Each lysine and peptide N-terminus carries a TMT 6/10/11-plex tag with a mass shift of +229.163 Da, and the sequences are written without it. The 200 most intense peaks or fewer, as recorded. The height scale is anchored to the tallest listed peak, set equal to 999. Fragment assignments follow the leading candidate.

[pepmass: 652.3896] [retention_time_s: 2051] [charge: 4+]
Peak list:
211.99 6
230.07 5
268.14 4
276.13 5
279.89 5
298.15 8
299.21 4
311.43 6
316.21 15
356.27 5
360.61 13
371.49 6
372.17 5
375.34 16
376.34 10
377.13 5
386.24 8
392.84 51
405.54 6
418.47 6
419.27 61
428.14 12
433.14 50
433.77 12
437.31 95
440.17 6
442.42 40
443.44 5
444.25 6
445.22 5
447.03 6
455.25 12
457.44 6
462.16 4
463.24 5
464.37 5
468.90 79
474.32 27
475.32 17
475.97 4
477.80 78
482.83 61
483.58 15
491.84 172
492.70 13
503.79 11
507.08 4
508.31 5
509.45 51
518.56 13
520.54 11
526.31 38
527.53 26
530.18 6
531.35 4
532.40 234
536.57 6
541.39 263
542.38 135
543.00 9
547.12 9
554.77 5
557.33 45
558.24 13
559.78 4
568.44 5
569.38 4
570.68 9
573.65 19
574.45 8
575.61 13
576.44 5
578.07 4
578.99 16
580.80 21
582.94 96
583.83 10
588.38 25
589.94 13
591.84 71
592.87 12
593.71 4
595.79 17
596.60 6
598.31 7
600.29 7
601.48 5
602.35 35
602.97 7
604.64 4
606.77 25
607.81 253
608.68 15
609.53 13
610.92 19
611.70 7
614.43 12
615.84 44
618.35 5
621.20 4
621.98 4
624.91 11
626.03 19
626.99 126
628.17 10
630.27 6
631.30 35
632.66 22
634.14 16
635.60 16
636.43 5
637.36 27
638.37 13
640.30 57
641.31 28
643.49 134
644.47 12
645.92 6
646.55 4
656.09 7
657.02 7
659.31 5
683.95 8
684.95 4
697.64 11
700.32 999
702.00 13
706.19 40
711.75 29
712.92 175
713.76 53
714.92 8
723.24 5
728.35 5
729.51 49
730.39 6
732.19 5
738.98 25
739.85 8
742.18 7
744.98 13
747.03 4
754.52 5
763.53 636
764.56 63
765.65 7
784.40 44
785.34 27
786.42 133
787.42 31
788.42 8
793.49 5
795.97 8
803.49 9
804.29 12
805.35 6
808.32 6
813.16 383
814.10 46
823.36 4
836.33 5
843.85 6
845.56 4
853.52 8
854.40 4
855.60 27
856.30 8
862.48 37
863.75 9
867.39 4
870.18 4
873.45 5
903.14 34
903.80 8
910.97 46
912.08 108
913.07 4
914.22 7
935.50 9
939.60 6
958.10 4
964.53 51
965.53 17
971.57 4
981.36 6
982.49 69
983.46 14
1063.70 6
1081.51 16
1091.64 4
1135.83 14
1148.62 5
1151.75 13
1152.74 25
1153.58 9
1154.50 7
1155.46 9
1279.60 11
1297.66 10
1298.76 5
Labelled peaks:
474.32: y_4
784.40: y_7 +PNV
392.84: y_7++
855.60: y_8 +A
437.31: y_10+++ +PK
712.92: y_11++ +D
763.53: y_12++ +T
813.16: y_13++ +V
862.48: y_14++ +V
910.97: y_15++ +P
607.81: y_15+++
626.99: y_16+++ +G
557.33: b_3 +TLL
729.51: b_5 +GD
786.42: b_6 +G
982.49: b_8 +PV
491.84: b_8++
541.39: b_9++ +V
591.84: b_10++ +T
912.08: b_14++
964.53: b_8-H2O
582.94: b_10-H2O++
558.24: b_3 13C
730.39: b_5 13C
785.34: y_7 13C
787.42: b_6 13C
965.53: b_8-H2O 13C
983.46: b_8 13C
Candidate: TLLGDGPVVTDPKAPNVVVTR
Match confidence: confident
Next best: none
Modified residues: only the fixed ones; Share of listed intensity explained: 45%; Protein: Rho GDP-dissociation inhibitor 2 (ARHGDIB, P52566)

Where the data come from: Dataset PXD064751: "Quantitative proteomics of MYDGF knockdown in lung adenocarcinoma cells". Sample from Homo sapiens. The digesting enzyme was trypsin. Data were collected with CID fragmentation on Orbitrap Fusion Lumos. MS2 resolution: low (0.5 m/z tolerance).